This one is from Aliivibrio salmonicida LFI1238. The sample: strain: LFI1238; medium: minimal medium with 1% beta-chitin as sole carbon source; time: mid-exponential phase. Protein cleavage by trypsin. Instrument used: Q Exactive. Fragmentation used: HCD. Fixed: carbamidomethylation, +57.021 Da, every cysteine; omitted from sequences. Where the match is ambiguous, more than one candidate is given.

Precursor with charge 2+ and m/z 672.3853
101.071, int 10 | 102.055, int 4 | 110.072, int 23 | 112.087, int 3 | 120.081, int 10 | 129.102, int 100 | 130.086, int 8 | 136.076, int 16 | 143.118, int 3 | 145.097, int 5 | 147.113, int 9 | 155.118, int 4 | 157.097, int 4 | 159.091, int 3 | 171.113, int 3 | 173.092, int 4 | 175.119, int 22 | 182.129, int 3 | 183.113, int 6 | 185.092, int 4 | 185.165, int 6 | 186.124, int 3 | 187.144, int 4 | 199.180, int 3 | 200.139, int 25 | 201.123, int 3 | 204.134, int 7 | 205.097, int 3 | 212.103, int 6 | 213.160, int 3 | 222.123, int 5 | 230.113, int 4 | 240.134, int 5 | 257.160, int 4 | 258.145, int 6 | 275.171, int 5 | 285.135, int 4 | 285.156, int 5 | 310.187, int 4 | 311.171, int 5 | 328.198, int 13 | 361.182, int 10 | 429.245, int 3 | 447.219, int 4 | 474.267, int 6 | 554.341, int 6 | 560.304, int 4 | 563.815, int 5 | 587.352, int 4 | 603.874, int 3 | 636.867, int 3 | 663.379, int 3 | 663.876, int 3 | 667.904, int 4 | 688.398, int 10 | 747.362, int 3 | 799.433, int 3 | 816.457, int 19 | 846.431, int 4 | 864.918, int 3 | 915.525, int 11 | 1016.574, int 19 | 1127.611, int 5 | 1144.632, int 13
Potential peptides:
1) AKQTVQTLLGER - 99%
Modified residues: none; Chemical formula: C57H102N18O19; Calculated monoisotopic mass: 1342.7569 Da; Explained intensity: 41%; Backbone bonds with an ion: 10 of 11; Measured neutral mass: 1342.756 Da; Order not fixed by the main ion series: G10-E11
Peaks accounted for: 101.071 is immonium Q, 102.055 is immonium E, 112.087 is immonium R-NH3, 175.119 is y_1, 182.129 is b_2-H2O, 183.113 is b_2-NH3, 200.139 is b_2, 310.187 is b_3-H2O, 311.171 is b_3-NH3, 328.198 is b_3, 361.182 is y_3, 429.245 is b_4, 474.267 is y_4, 563.815 is y_10-H2O 2+, 587.352 is y_5, 636.867 is y_11 2+, 663.379 is precursor-H2O 2+, 663.876 is precursor-NH3 2+, 688.398 is y_6, 799.433 is y_7-NH3, 816.457 is y_7, 915.525 is y_8, 1016.574 is y_9, 1127.611 is y_10-NH3, 1144.632 is y_10